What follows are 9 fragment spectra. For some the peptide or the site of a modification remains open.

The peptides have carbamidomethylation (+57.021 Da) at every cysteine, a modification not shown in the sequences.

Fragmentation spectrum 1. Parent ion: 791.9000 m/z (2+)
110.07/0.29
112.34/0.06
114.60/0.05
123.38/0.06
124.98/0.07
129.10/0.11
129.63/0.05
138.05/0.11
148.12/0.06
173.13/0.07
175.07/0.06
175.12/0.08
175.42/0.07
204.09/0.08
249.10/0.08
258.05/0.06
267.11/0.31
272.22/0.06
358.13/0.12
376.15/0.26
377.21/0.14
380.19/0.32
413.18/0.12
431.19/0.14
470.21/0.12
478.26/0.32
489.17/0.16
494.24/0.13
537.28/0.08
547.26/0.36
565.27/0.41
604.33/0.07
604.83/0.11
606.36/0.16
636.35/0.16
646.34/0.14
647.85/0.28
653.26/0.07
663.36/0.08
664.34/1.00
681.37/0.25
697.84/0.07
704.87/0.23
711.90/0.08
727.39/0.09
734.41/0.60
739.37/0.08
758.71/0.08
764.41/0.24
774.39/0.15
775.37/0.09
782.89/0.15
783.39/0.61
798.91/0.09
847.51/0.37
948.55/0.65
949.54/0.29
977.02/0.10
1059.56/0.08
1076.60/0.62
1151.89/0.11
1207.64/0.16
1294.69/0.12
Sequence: SSNSMQTIQKTTTR
How sure: secure, 99%
Close rivals: nothing close
Precursor mass error: +4.7 ppm | Explained intensity: 44% | Bonds covered: 11 of 13 | Precursor neutral mass: 1581.785 Da
Assignments:
110.07/0.29 "?"
112.34/0.06 "?"
114.60/0.05 "?"
123.38/0.06 "?"
124.98/0.07 "?"
129.10/0.11 "?"
129.63/0.05 "?"
138.05/0.11 "?"
148.12/0.06 "?"
173.13/0.07 "?"
175.07/0.06 "b2"
175.12/0.08 "y1"
175.42/0.07 "?"
204.09/0.08 "?"
249.10/0.08 "?"
258.05/0.06 "?"
267.11/0.31 "?"
272.22/0.06 "?"
358.13/0.12 "b4-H2O"
376.15/0.26 "b4"
377.21/0.14 "y3"
380.19/0.32 "?"
413.18/0.12 "?"
431.19/0.14 "?"
470.21/0.12 "?"
478.26/0.32 "y4"
489.17/0.16 "b5-H2O"
494.24/0.13 "?"
537.28/0.08 "?"
547.26/0.36 "?"
565.27/0.41 "?"
604.33/0.07 "y10 2+"
604.83/0.11 "?"
606.36/0.16 "y5"
636.35/0.16 "?"
646.34/0.14 "?"
647.85/0.28 "y11 2+"
653.26/0.07 "?"
663.36/0.08 "?"
664.34/1.00 "?"
681.37/0.25 "?"
697.84/0.07 "?"
704.87/0.23 "y12 2+"
711.90/0.08 "?"
727.39/0.09 "?"
734.41/0.60 "y6"
739.37/0.08 "y13-H2O 2+"
758.71/0.08 "?"
764.41/0.24 "?"
774.39/0.15 "?"
775.37/0.09 "?"
782.89/0.15 "p-H2O 2+"
783.39/0.61 "p-NH3 2+"
798.91/0.09 "?"
847.51/0.37 "y7"
948.55/0.65 "y8"
949.54/0.29 "?"
977.02/0.10 "?"
1059.56/0.08 "?"
1076.60/0.62 "y9"
1151.89/0.11 "?"
1207.64/0.16 "y10"
1294.69/0.12 "y11"

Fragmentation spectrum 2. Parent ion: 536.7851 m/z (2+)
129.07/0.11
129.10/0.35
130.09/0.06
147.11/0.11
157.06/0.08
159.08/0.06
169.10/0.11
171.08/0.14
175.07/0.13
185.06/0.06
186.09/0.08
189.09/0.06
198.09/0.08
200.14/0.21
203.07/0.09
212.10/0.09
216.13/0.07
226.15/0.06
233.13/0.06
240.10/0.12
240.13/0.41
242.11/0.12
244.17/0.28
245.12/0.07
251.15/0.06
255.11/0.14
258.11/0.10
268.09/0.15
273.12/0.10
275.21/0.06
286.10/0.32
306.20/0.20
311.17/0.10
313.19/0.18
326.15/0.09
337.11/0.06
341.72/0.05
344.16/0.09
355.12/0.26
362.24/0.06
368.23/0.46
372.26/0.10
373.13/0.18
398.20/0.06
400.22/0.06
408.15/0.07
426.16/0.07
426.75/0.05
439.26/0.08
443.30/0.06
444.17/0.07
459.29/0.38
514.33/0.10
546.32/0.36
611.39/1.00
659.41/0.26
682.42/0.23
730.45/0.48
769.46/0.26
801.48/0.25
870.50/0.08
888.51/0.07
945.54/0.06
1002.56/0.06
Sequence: N(deam)STSAPAAKPK
How sure: secure, 99%
Close rivals: nothing close
Precursor mass error: -0.4 ppm | Explained intensity: 49% | Bonds covered: 9 of 10 | Precursor neutral mass: 1071.556 Da
Assignments:
129.07/0.11 "?"
129.10/0.35 "y1-H2O"
130.09/0.06 "y1-NH3"
147.11/0.11 "y1"
157.06/0.08 "?"
159.08/0.06 "?"
169.10/0.11 "?"
171.08/0.14 "?"
175.07/0.13 "a2"
185.06/0.06 "b2-H2O"
186.09/0.08 "?"
189.09/0.06 "?"
198.09/0.08 "?"
200.14/0.21 "?"
203.07/0.09 "b2"
212.10/0.09 "?"
216.13/0.07 "?"
226.15/0.06 "y2-H2O"
233.13/0.06 "?"
240.10/0.12 "?"
240.13/0.41 "APA internal"
242.11/0.12 "?"
244.17/0.28 "y2"
245.12/0.07 "?"
251.15/0.06 "?"
255.11/0.14 "?"
258.11/0.10 "?"
268.09/0.15 "?"
273.12/0.10 "?"
275.21/0.06 "?"
286.10/0.32 "b3-H2O"
306.20/0.20 "y6 2+"
311.17/0.10 "APAA internal"
313.19/0.18 "?"
326.15/0.09 "?"
337.11/0.06 "?"
341.72/0.05 "y7 2+"
344.16/0.09 "?"
355.12/0.26 "?"
362.24/0.06 "?"
368.23/0.46 "PAAK internal"
372.26/0.10 "y3"
373.13/0.18 "b4-H2O"
398.20/0.06 "?"
400.22/0.06 "?"
408.15/0.07 "?"
426.16/0.07 "?"
426.75/0.05 "y9-H2O 2+"
439.26/0.08 "?"
443.30/0.06 "y4"
444.17/0.07 "b5-H2O"
459.29/0.38 "?"
514.33/0.10 "y5"
546.32/0.36 "?"
611.39/1.00 "y6"
659.41/0.26 "?"
682.42/0.23 "y7"
730.45/0.48 "?"
769.46/0.26 "y8"
801.48/0.25 "?"
870.50/0.08 "y9"
888.51/0.07 "?"
945.54/0.06 "?"
1002.56/0.06 "?"

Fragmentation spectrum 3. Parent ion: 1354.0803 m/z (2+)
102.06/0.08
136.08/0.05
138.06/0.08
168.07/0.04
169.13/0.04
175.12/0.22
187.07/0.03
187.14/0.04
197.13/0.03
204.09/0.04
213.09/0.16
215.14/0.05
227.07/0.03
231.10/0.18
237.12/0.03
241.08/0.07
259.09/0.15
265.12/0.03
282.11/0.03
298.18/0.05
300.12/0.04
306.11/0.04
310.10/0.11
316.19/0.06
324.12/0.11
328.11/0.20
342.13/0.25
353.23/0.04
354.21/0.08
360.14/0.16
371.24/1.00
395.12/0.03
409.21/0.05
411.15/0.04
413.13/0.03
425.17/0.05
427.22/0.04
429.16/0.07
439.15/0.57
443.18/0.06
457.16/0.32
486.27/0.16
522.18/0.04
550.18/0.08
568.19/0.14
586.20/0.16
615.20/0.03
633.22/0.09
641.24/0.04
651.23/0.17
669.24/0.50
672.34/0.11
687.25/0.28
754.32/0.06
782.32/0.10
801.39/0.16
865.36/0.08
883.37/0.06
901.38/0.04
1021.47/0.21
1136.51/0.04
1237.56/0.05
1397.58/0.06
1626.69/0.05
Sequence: QDTEETITYTQCTDGYEWDPVR
How sure: probable, 90%
Close rivals: nothing close
Precursor mass error: +2.5 ppm | Explained intensity: 63% | Bonds covered: 10 of 21 | Precursor neutral mass: 2706.146 Da
Assignments:
102.06/0.08 "E immonium"
136.08/0.05 "Y immonium"
138.06/0.08 "?"
168.07/0.04 "?"
169.13/0.04 "PV-CO internal"
175.12/0.22 "y1"
187.07/0.03 "?"
187.14/0.04 "TI-CO internal"
197.13/0.03 "PV internal"
204.09/0.04 "?"
213.09/0.16 "DP internal"
215.14/0.05 "TI internal"
227.07/0.03 "b2-NH3"
231.10/0.18 "TE internal"
237.12/0.03 "TY-CO internal"
241.08/0.07 "EE-H2O internal"
259.09/0.15 "EE internal"
265.12/0.03 "TY internal"
282.11/0.03 "?"
298.18/0.05 "TIT-H2O internal"
300.12/0.04 "?"
306.11/0.04 "?"
310.10/0.11 "?"
316.19/0.06 "TIT internal"
324.12/0.11 "?"
328.11/0.20 "b3-NH3"
342.13/0.25 "TEE-H2O internal"
353.23/0.04 "y3-H2O"
354.21/0.08 "y3-NH3"
360.14/0.16 "TEE internal"
371.24/1.00 "y3"
395.12/0.03 "?"
409.21/0.05 "?"
411.15/0.04 "?"
413.13/0.03 "?"
425.17/0.05 "?"
427.22/0.04 "?"
429.16/0.07 "?"
439.15/0.57 "?"
443.18/0.06 "?"
457.16/0.32 "b4-NH3"
486.27/0.16 "y4"
522.18/0.04 "?"
550.18/0.08 "?"
568.19/0.14 "?"
586.20/0.16 "b5-NH3"
615.20/0.03 "?"
633.22/0.09 "?"
641.24/0.04 "?"
651.23/0.17 "?"
669.24/0.50 "?"
672.34/0.11 "y5"
687.25/0.28 "b6-NH3"
754.32/0.06 "y12-H2O 2+"
782.32/0.10 "?"
801.39/0.16 "y6"
865.36/0.08 "?"
883.37/0.06 "?"
901.38/0.04 "b8-NH3"
1021.47/0.21 "y8"
1136.51/0.04 "y9"
1237.56/0.05 "y10"
1397.58/0.06 "y11"
1626.69/0.05 "y13"

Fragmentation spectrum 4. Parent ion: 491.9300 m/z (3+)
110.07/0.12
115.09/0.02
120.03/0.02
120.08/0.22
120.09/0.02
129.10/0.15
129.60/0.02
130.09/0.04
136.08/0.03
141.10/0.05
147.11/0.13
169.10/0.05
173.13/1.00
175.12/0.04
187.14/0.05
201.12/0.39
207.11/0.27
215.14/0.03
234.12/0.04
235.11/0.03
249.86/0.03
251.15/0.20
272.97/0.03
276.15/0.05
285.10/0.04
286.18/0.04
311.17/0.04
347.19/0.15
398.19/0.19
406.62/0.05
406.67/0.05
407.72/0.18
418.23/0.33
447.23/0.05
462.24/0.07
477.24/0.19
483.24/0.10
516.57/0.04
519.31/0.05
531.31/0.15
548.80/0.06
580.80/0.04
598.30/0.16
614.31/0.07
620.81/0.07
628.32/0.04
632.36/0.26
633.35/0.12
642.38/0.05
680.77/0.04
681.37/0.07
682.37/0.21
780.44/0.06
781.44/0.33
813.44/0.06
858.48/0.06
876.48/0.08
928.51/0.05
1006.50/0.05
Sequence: SLLHM(ox)PFTIAAEK
How sure: secure, 99%
Close rivals: nothing close
Precursor mass error: -1.1 ppm | Explained intensity: 59% | Bonds covered: 9 of 12 | Precursor neutral mass: 1472.768 Da
Assignments:
110.07/0.12 "H immonium"
115.09/0.02 "?"
120.03/0.02 "?"
120.08/0.22 "F immonium"
120.09/0.02 "?"
129.10/0.15 "y1-H2O"
129.60/0.02 "?"
130.09/0.04 "y1-NH3"
136.08/0.03 "?"
141.10/0.05 "?"
147.11/0.13 "y1"
169.10/0.05 "?"
173.13/1.00 "a2"
175.12/0.04 "?"
187.14/0.05 "TI-CO internal"
201.12/0.39 "b2"
207.11/0.27 "?"
215.14/0.03 "TI internal"
234.12/0.04 "?"
235.11/0.03 "?"
249.86/0.03 "?"
251.15/0.20 "LH internal"
272.97/0.03 "?"
276.15/0.05 "y2"
285.10/0.04 "HM(ox) internal"
286.18/0.04 "TIA internal"
311.17/0.04 "?"
347.19/0.15 "y3"
398.19/0.19 "LHM(ox) internal"
406.62/0.05 "?"
406.67/0.05 "?"
407.72/0.18 "?"
418.23/0.33 "y4"
447.23/0.05 "?"
462.24/0.07 "?"
477.24/0.19 "?"
483.24/0.10 "?"
516.57/0.04 "?"
519.31/0.05 "?"
531.31/0.15 "y5"
548.80/0.06 "?"
580.80/0.04 "y10 2+"
598.30/0.16 "b5"
614.31/0.07 "?"
620.81/0.07 "?"
628.32/0.04 "y11-H2O 2+"
632.36/0.26 "y6"
633.35/0.12 "?"
642.38/0.05 "?"
680.77/0.04 "?"
681.37/0.07 "?"
682.37/0.21 "?"
780.44/0.06 "?"
781.44/0.33 "?"
813.44/0.06 "?"
858.48/0.06 "y8-H2O"
876.48/0.08 "y8"
928.51/0.05 "?"
1006.50/0.05 "?"

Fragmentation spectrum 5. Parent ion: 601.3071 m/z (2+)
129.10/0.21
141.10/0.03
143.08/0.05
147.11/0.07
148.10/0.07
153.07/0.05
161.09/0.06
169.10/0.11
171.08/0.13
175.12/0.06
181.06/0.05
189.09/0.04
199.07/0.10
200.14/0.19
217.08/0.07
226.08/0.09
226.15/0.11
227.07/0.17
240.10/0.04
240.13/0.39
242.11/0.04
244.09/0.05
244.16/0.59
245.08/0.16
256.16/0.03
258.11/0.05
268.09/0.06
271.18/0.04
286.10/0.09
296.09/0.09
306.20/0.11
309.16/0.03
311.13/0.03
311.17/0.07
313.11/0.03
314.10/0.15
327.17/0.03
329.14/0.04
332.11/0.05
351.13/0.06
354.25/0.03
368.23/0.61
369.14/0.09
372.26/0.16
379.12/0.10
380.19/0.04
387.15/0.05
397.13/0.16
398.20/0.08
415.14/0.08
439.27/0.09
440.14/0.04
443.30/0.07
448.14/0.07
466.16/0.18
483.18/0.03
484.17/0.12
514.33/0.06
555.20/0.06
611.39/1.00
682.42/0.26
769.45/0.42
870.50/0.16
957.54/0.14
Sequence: EN(deam)STSAPAAKPK
How sure: secure, 99%
Close rivals: nothing close
Precursor mass error: +0.8 ppm | Explained intensity: 73% | Bonds covered: 10 of 11 | Precursor neutral mass: 1200.600 Da
Assignments:
129.10/0.21 "y1-H2O"
141.10/0.03 "AP-CO internal"
143.08/0.05 "AA internal"
147.11/0.07 "y1"
148.10/0.07 "?"
153.07/0.05 "?"
161.09/0.06 "ST-CO internal"
169.10/0.11 "AP internal"
171.08/0.13 "ST-H2O internal"
175.12/0.06 "?"
181.06/0.05 "?"
189.09/0.04 "ST internal"
199.07/0.10 "?"
200.14/0.19 "AK internal"
217.08/0.07 "a2"
226.08/0.09 "?"
226.15/0.11 "y2-H2O"
227.07/0.17 "b2-H2O"
240.10/0.04 "?"
240.13/0.39 "APA internal"
242.11/0.04 "?"
244.09/0.05 "?"
244.16/0.59 "y2"
245.08/0.16 "b2"
256.16/0.03 "?"
258.11/0.05 "?"
268.09/0.06 "?"
271.18/0.04 "AAK internal"
286.10/0.09 "?"
296.09/0.09 "?"
306.20/0.11 "y6 2+"
309.16/0.03 "?"
311.13/0.03 "?"
311.17/0.07 "APAA internal"
313.11/0.03 "?"
314.10/0.15 "b3-H2O"
327.17/0.03 "SAPA internal"
329.14/0.04 "?"
332.11/0.05 "b3"
351.13/0.06 "?"
354.25/0.03 "y3-H2O"
368.23/0.61 "PAAK internal"
369.14/0.09 "?"
372.26/0.16 "y3"
379.12/0.10 "?"
380.19/0.04 "?"
387.15/0.05 "?"
397.13/0.16 "?"
398.20/0.08 "?"
415.14/0.08 "b4-H2O"
439.27/0.09 "?"
440.14/0.04 "?"
443.30/0.07 "y4"
448.14/0.07 "?"
466.16/0.18 "?"
483.18/0.03 "?"
484.17/0.12 "?"
514.33/0.06 "y5"
555.20/0.06 "?"
611.39/1.00 "y6"
682.42/0.26 "y7"
769.45/0.42 "y8"
870.50/0.16 "y9"
957.54/0.14 "y10"

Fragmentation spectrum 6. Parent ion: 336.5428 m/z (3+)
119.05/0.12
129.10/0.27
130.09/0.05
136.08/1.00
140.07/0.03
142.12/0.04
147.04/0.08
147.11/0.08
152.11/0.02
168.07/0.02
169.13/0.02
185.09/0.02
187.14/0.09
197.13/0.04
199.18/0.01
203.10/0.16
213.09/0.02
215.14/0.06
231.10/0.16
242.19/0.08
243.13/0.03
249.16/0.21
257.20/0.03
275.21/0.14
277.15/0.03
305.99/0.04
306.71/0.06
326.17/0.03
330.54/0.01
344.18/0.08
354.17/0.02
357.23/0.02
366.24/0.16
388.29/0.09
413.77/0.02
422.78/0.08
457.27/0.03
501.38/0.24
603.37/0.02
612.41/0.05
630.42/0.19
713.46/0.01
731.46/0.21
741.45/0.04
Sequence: YLTELLKK
How sure: uncertain, 50%
Close rivals: YITELLKK - uncertain, 50%
The I/L forms fit the peaks equally well.
Precursor neutral mass: 1006.607 Da
Assignments (first sequence):
119.05/0.12 "?"
129.10/0.27 "y1-H2O"
130.09/0.05 "y1-NH3"
136.08/1.00 "Y immonium"
140.07/0.03 "?"
142.12/0.04 "?"
147.04/0.08 "?"
147.11/0.08 "y1"
152.11/0.02 "?"
168.07/0.02 "?"
169.13/0.02 "?"
185.09/0.02 "?"
187.14/0.09 "LT-CO internal"
197.13/0.04 "LT-H2O internal"
199.18/0.01 "?"
203.10/0.16 "TE-CO internal"
213.09/0.02 "TE-H2O internal"
215.14/0.06 "LT internal"
231.10/0.16 "TE internal"
242.19/0.08 "LK internal"
243.13/0.03 "EL internal"
249.16/0.21 "a2"
257.20/0.03 "y2-H2O"
275.21/0.14 "y2"
277.15/0.03 "b2"
305.99/0.04 "?"
306.71/0.06 "y5-H2O 2+"
326.17/0.03 "LTE-H2O internal"
330.54/0.01 "p-H2O 3+"
344.18/0.08 "LTE internal"
354.17/0.02 "?"
357.23/0.02 "y6-H2O 2+"
366.24/0.16 "y6 2+"
388.29/0.09 "y3"
413.77/0.02 "y7-H2O 2+"
422.78/0.08 "y7 2+"
457.27/0.03 "LTEL internal"
501.38/0.24 "y4"
603.37/0.02 "?"
612.41/0.05 "y5-H2O"
630.42/0.19 "y5"
713.46/0.01 "y6-H2O"
731.46/0.21 "y6"
741.45/0.04 "?"

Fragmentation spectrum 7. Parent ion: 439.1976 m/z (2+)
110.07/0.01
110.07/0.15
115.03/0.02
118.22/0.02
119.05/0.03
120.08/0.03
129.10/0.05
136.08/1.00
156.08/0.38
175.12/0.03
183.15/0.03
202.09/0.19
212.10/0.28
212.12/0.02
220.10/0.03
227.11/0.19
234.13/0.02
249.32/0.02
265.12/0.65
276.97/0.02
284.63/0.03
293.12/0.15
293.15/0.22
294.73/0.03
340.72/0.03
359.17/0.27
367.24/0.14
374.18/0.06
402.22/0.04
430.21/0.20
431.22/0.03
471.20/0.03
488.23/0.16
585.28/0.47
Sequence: YEPNFAH
How sure: secure, 99%
Close rivals: nothing close
Precursor mass error: +4.6 ppm | Explained intensity: 85% | Bonds covered: 5 of 6 | Precursor neutral mass: 876.381 Da
Assignments:
110.07/0.01 "?"
110.07/0.15 "H immonium"
115.03/0.02 "?"
118.22/0.02 "?"
119.05/0.03 "?"
120.08/0.03 "F immonium"
129.10/0.05 "?"
136.08/1.00 "Y immonium"
156.08/0.38 "y1"
175.12/0.03 "?"
183.15/0.03 "?"
202.09/0.19 "?"
212.10/0.28 "PN internal"
212.12/0.02 "?"
220.10/0.03 "?"
227.11/0.19 "y2"
234.13/0.02 "?"
249.32/0.02 "?"
265.12/0.65 "a2"
276.97/0.02 "?"
284.63/0.03 "y5-NH3 2+"
293.12/0.15 "b2"
293.15/0.22 "y5 2+"
294.73/0.03 "?"
340.72/0.03 "?"
359.17/0.27 "PNF internal"
367.24/0.14 "?"
374.18/0.06 "y3"
402.22/0.04 "?"
430.21/0.20 "PNFA internal"
431.22/0.03 "?"
471.20/0.03 "y4-NH3"
488.23/0.16 "y4"
585.28/0.47 "y5"

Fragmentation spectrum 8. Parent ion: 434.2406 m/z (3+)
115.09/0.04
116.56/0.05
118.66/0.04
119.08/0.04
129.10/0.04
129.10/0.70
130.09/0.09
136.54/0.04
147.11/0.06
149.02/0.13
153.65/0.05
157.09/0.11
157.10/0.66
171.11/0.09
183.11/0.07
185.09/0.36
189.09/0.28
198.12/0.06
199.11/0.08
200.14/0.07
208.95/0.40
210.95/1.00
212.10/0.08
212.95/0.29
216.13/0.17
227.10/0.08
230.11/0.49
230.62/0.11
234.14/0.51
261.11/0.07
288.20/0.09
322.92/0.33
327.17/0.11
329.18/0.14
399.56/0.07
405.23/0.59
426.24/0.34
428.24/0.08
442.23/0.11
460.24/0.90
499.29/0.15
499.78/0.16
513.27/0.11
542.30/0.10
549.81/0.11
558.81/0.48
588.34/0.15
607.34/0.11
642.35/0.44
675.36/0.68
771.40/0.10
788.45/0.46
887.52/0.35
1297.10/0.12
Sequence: SPTQVISKPESK
How sure: secure, 99%
Close rivals: nothing close
Precursor mass error: -2.7 ppm | Explained intensity: 68% | Bonds covered: 9 of 11 | Precursor neutral mass: 1299.700 Da
Assignments:
115.09/0.04 "?"
116.56/0.05 "?"
118.66/0.04 "?"
119.08/0.04 "?"
129.10/0.04 "?"
129.10/0.70 "y1-H2O"
130.09/0.09 "y1-NH3"
136.54/0.04 "?"
147.11/0.06 "y1"
149.02/0.13 "?"
153.65/0.05 "?"
157.09/0.11 "?"
157.10/0.66 "a2"
171.11/0.09 "PT-CO internal"
183.11/0.07 "?"
185.09/0.36 "b2"
189.09/0.28 "?"
198.12/0.06 "?"
199.11/0.08 "PT internal"
200.14/0.07 "?"
208.95/0.40 "?"
210.95/1.00 "?"
212.10/0.08 "TQ-H2O internal"
212.95/0.29 "?"
216.13/0.17 "y2-H2O"
227.10/0.08 "PE internal"
230.11/0.49 "TQ internal"
230.62/0.11 "y4 2+"
234.14/0.51 "y2"
261.11/0.07 "?"
288.20/0.09 "?"
322.92/0.33 "?"
327.17/0.11 "PTQ internal"
329.18/0.14 "y6-H2O 2+"
399.56/0.07 "?"
405.23/0.59 "y11 3+"
426.24/0.34 "PTQV internal"
428.24/0.08 "p-H2O 3+"
442.23/0.11 "y4-H2O"
460.24/0.90 "y4"
499.29/0.15 "y9-H2O 2+"
499.78/0.16 "y9-NH3 2+"
513.27/0.11 "b5"
542.30/0.10 "?"
549.81/0.11 "y10-H2O 2+"
558.81/0.48 "y10 2+"
588.34/0.15 "y5"
607.34/0.11 "y11 2+"
642.35/0.44 "?"
675.36/0.68 "y6"
771.40/0.10 "?"
788.45/0.46 "y7"
887.52/0.35 "y8"
1297.10/0.12 "?"

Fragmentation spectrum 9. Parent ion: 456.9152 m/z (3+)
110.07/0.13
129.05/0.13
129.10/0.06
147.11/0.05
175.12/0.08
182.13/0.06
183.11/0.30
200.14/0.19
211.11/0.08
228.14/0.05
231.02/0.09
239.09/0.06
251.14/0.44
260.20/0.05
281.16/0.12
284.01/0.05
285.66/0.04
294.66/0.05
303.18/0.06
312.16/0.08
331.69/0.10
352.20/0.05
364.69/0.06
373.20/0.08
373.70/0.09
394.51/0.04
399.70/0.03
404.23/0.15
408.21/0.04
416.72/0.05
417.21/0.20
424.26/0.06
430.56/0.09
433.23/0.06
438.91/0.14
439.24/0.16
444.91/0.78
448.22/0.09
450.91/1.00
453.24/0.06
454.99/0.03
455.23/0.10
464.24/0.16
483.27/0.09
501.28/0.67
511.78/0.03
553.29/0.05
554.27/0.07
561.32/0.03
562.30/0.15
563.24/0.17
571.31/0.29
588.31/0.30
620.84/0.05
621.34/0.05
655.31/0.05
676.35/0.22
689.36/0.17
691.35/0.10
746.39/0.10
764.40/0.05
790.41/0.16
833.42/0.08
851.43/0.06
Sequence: QVTLHTTSPTQR
How sure: secure, 99%
Close rivals: nothing close
Precursor mass error: +5.9 ppm | Explained intensity: 58% | Bonds covered: 10 of 11 | Precursor neutral mass: 1367.724 Da
Assignments:
110.07/0.13 "H immonium"
129.05/0.13 "?"
129.10/0.06 "?"
147.11/0.05 "?"
175.12/0.08 "y1"
182.13/0.06 "?"
183.11/0.30 "?"
200.14/0.19 "a2"
211.11/0.08 "b2-NH3"
228.14/0.05 "b2"
231.02/0.09 "?"
239.09/0.06 "?"
251.14/0.44 "y4 2+"
260.20/0.05 "?"
281.16/0.12 "b5-H2O 2+"
284.01/0.05 "?"
285.66/0.04 "y5-H2O 2+"
294.66/0.05 "y5 2+"
303.18/0.06 "y2"
312.16/0.08 "b3-NH3"
331.69/0.10 "b6-H2O 2+"
352.20/0.05 "TLH internal"
364.69/0.06 "?"
373.20/0.08 "?"
373.70/0.09 "?"
394.51/0.04 "?"
399.70/0.03 "?"
404.23/0.15 "y3"
408.21/0.04 "?"
416.72/0.05 "?"
417.21/0.20 "?"
424.26/0.06 "b4-H2O"
430.56/0.09 "?"
433.23/0.06 "?"
438.91/0.14 "?"
439.24/0.16 "?"
444.91/0.78 "?"
448.22/0.09 "?"
450.91/1.00 "p-H2O 3+"
453.24/0.06 "?"
454.99/0.03 "?"
455.23/0.10 "y8-H2O 2+"
464.24/0.16 "y8 2+"
483.27/0.09 "y4-H2O"
501.28/0.67 "y4"
511.78/0.03 "y9-H2O 2+"
553.29/0.05 "?"
554.27/0.07 "?"
561.32/0.03 "b5-H2O"
562.30/0.15 "b5-NH3"
563.24/0.17 "?"
571.31/0.29 "y10 2+"
588.31/0.30 "y5"
620.84/0.05 "y11 2+"
621.34/0.05 "y11 2+ 13C"
655.31/0.05 "?"
676.35/0.22 "?"
689.36/0.17 "y6"
691.35/0.10 "?"
746.39/0.10 "?"
764.40/0.05 "b7-NH3"
790.41/0.16 "y7"
833.42/0.08 "?"
851.43/0.06 "b8-NH3"

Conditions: The sample was obtained from Homo sapiens. Fragmented using HCD.